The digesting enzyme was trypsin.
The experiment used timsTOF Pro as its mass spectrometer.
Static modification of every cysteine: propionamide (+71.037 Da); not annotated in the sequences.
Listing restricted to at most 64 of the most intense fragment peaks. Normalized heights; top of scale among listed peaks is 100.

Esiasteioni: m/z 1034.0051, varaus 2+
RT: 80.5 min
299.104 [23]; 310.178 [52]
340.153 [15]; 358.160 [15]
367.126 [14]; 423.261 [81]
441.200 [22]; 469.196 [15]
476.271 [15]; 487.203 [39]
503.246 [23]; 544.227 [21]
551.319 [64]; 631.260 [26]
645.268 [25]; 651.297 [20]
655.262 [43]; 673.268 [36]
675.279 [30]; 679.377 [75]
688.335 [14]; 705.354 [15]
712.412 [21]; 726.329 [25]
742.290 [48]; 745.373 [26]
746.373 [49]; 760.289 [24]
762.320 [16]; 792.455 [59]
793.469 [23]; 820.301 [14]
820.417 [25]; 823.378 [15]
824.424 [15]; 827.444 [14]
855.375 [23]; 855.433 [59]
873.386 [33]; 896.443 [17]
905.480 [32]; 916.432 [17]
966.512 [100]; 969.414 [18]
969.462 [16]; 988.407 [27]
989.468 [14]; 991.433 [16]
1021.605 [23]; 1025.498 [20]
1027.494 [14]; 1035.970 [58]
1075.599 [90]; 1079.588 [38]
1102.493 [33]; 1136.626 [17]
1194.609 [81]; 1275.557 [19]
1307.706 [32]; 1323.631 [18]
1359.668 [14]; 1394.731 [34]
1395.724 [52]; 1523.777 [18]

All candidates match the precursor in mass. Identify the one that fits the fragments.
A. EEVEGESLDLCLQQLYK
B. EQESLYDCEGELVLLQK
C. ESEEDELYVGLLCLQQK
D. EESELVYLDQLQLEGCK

Chosen: A (EEVEGESLDLCLQQLYK). Ion matches (b and y): 21 for A, 1 for B, 1 for C and 1 for D.

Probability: 0.99
Matched peaks: 310.178 [y2]; 340.153 [b3-H2O]; 358.160 [b3]; 423.261 [y3]; 469.196 [b4-H2O]; 487.203 [b4]; 544.227 [b5]; 551.319 [y4]; 645.268 [a6]; 655.262 [b6-H2O]; 673.268 [b6]; 679.377 [y5]; 742.290 [b7-H2O]; 760.289 [b7]; 792.455 [y6]; 855.375 [b8-H2O]; 855.433 [y14(2+)]; 873.386 [b8]; 896.443 [y15-NH3(2+)]; 966.512 [y7]; 969.462 [y16(2+)]; 988.407 [b9]; 1025.498 [precursor-NH3(2+)]; 1079.588 [y8]; 1194.609 [y9]; 1275.557 [b11]; 1307.706 [y10]; 1394.731 [y11]; 1395.724 [y11 iso1]; 1523.777 [y12]